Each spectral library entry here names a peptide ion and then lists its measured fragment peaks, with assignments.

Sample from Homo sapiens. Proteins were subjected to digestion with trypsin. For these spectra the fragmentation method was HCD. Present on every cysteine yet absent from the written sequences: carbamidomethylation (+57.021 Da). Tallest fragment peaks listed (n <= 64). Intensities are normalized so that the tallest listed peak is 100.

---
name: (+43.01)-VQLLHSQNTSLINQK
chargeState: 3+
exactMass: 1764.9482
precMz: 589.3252
mz_array: [101.07, 108.01, 115.09, 129.10, 143.08, 143.12, 147.11, 157.88, 166.71, 216.10, 228.13, 230.15, 241.81, 243.11, 251.15, 254.11, 257.16, 258.15, 263.14, 271.14, 275.17, 329.18, 355.16, 364.24, 384.22, 389.21, 482.25, 497.31, 502.30, 507.10, 529.96, 530.29, 530.35, 537.34, 615.38, 624.37, 626.33, 634.38, 635.33, 682.87, 691.87, 701.36, 702.41, 730.41, 739.41, 739.90, 748.41, 794.43, 794.93, 803.44, 803.93, 812.44, 849.46, 892.55, 917.51, 919.46, 963.50, 997.57, 1046.95, 1108.57, 1132.61, 1269.64, 1345.19, 1470.59]
intensity_array: [37.35, 10.34, 100.00, 11.09, 73.78, 9.96, 23.57, 10.35, 12.67, 13.90, 37.06, 25.90, 10.47, 18.65, 12.29, 10.22, 16.85, 31.74, 12.42, 44.63, 11.98, 17.53, 12.99, 14.49, 18.99, 67.77, 11.25, 20.04, 45.95, 10.27, 10.40, 17.08, 11.56, 16.96, 48.34, 10.55, 20.84, 9.81, 59.13, 23.68, 21.37, 23.08, 61.13, 15.87, 27.39, 21.09, 57.62, 14.58, 34.69, 36.91, 64.99, 50.98, 13.04, 18.59, 13.54, 14.78, 12.60, 9.75, 10.25, 12.06, 17.24, 11.45, 9.57, 10.42]
label: ["immonium Q", null, "a1", "y1-18", "b1", null, "y1", null, null, "int SQ", "int IN", null, null, "int QN", "int LH", "b2-17", "y2-18", "y2-17", null, "b2", "y2", null, null, "int LLH", "b3", "y3", "b8^2", "b4", "y4", null, null, null, null, null, "y5", null, "y11-18^2", null, "y11^2", "y12-18^2", "y12^2", null, "y6", null, "y13-18^2", "y13-17^2", "y13^2", null, null, "y14-18^2", "y14-17^2", "y14^2", "b7", null, "y8", null, "b8", null, null, null, "y10", null, null, null]
How sure: 99%